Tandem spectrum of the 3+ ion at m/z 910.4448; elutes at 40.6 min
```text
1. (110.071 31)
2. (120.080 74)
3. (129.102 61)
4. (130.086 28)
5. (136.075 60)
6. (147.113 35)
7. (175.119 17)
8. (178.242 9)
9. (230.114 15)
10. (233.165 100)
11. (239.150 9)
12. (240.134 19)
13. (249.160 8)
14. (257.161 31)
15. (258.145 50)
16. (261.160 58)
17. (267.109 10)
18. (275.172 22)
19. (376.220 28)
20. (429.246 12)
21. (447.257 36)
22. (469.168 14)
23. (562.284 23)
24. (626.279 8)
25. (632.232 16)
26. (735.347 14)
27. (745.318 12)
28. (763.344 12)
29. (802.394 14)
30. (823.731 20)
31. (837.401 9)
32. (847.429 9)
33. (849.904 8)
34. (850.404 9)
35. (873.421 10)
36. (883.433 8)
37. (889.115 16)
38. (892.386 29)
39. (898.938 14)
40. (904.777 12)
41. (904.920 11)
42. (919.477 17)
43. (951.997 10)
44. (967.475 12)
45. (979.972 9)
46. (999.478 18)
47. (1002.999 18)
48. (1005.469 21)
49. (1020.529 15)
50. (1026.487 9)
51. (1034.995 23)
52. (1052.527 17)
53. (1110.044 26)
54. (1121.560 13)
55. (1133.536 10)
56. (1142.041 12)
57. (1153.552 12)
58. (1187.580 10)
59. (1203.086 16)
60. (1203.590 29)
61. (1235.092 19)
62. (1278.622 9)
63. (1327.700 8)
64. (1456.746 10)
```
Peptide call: FLYSDHEIFLREM(ox)VSNAVDATQK
Estimated probability: 99%
Elemental formula: C121H185N31O39S; Cleavages seen: 15 of 22; Neutral mass: 2728.313 Da; Order taken from the database: F1-L2, F9-V14, S15-N16
Peak assignments: 147.113 -> y1; 275.172 -> y2; 376.220 -> y3; 447.257 -> y4; 562.284 -> y5; 919.477 -> y16++; 1052.527 -> y18++; 1110.044 -> y19++; 1153.552 -> y20++; 1235.092 -> y21++; 823.731 -> y21+++; 261.160 -> b2; 626.279 -> b5; 763.344 -> b6; 892.386 -> b7; 1005.469 -> b8; 898.938 -> b14++; 999.478 -> b16++; 1034.995 -> b17++; 1142.041 -> b19++; 129.102 -> y1-H2O; 130.086 -> y1-NH3; 257.161 -> y2-H2O; 258.145 -> y2-NH3; 429.246 -> y4-H2O; 1020.529 -> y18-CH4SO++; 1121.560 -> y20-CH4SO++; 1203.086 -> y21-CH4SO++; 1026.487 -> b17-NH3++; 1133.536 -> b19-NH3++; 233.165 -> a2; 735.347 -> a6; 889.115 -> parent-CH4SO+++; 904.777 -> parent-NH3+++; 230.114 -> int(TQ); 267.109 -> int(HE); 469.168 -> int(SDHE); 110.071 -> immonium H; 120.080 -> immonium F; 136.075 -> immonium Y; 1203.590 -> y21-CH4SO++ isotope

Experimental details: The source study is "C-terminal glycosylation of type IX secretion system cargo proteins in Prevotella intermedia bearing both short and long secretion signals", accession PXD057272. Sample organism: Prevotella intermedia ATCC 25611 = DSM 20706. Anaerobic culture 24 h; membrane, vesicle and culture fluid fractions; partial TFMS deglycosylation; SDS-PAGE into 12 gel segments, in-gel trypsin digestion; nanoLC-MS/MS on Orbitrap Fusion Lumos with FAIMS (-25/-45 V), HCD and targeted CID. The sample: strain: ATCC 25611; medium: brain-heart infusion and tryptic soy broth with hemin, vitamin K and cysteine; time: 24 h growth. The proteins underwent trypsin digestion. The instrument in this experiment was Orbitrap Fusion Lumos.